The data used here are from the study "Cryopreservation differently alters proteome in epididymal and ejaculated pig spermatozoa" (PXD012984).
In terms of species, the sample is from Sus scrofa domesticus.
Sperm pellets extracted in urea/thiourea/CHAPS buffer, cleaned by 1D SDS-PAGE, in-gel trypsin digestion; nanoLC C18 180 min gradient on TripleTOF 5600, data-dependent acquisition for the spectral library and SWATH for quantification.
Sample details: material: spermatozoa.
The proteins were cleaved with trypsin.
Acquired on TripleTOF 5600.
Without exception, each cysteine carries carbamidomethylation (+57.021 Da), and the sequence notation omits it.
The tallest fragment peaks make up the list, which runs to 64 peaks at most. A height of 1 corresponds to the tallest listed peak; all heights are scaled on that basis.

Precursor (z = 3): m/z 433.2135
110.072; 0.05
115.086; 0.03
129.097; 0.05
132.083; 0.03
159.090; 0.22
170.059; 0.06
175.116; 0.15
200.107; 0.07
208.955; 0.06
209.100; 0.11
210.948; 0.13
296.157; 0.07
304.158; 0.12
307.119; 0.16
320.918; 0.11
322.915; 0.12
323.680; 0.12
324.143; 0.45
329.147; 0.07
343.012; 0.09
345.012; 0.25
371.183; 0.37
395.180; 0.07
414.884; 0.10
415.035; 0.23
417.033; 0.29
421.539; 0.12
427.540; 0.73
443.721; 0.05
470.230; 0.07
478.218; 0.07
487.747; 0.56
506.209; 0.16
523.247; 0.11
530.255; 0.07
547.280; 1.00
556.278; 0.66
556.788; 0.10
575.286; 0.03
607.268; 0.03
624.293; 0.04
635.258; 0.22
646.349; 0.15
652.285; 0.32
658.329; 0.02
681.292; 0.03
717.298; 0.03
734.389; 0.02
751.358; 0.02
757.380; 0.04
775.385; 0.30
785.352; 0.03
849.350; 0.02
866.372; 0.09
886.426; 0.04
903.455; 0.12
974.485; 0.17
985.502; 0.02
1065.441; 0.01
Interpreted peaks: y1+ at 175.116 | y2+ at 304.158 | y4+ at 547.280 | y5+ at 646.349 | y5++ at 323.680 | y6+ at 775.385 | y7+ at 903.455 | y8+ at 974.485 | y8++ at 487.747 | y9++ at 556.278 | b2+ at 324.143 | b3+ at 395.180 | b4+ at 523.247 | b5+ at 652.285 | b6+ at 751.358 | b7+ at 866.372 | y4-NH3+ at 530.255 | y6-H2O+ at 757.380 | y7-NH3+ at 886.426 | y7-NH3++ at 443.721 | b4-NH3+ at 506.209 | b5-NH3+ at 635.258 | b7-NH3+ at 849.350 | p-NH3+++ at 427.540 | imm H at 110.072 | imm W at 159.090
Suggested sequence: WHAQEVDKER [0.99]
Modified residues: none
Chemical formula: C56H84N18O18
Share of listed intensity explained: 66%
Backbone bonds with an ion: 9 of 9
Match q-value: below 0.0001
Order not fixed by the main ion series: none